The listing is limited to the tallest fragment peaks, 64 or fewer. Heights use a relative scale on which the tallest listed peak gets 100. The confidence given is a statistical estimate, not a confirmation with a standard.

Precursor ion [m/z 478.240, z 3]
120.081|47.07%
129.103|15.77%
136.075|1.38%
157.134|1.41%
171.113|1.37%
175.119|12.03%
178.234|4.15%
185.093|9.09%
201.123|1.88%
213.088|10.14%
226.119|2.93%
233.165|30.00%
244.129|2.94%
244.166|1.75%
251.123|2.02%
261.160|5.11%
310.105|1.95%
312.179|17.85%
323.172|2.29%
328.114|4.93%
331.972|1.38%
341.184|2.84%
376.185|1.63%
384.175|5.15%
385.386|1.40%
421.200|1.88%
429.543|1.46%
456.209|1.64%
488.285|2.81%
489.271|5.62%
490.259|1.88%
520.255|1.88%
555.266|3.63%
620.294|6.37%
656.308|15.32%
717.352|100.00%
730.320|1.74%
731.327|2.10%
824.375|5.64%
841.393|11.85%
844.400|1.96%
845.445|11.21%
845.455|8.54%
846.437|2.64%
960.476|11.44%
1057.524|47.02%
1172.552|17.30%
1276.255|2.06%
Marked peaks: 175.12 [y1 +R] | 620.29 [y4 +MWQ] | 717.35 [y5 +P] | 845.45 [y6 +K] | 960.48 [y7 +D] | 1057.52 [y8 +P] | 1172.55 [y9 +D] | 261.16 [b2 +FL] | 376.19 [b3 +D] | 520.26 [y8-H2O^2] | 233.17 [a2] | 185.09 [int(DP-CO)] | 213.09 [int(DP)] | 244.13 [int(DK)] | 328.11 [int(DPD)] | 341.18 [int(PDK)] | 456.21 [int(DPDK)] | 120.08 [imm. F]
Possible identities:
#1 FLDPDKPMWQR (confidence 99%)
Monoisotopic mass: 1431.6969 Da; Share of listed intensity explained: 71%; Backbone bonds with an ion: 7 of 10; Neutral mass: 1431.698 Da

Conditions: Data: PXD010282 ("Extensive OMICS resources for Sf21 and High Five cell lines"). Species in the dataset: Spodoptera frugiperda and Trichoplusia ni. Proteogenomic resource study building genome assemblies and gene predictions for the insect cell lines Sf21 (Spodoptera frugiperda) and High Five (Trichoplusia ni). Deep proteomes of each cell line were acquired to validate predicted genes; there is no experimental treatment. Conditions of this sample: strain: High Five; material: cells; extract: tryptic peptides, high pH reversed-phase prefractionated; method: MaxQuant Andromeda peak list, HCD FTMS. Cleaved with trypsin. Fragment m/z values are singly charged equivalents where a charge could be assigned, and as recorded otherwise.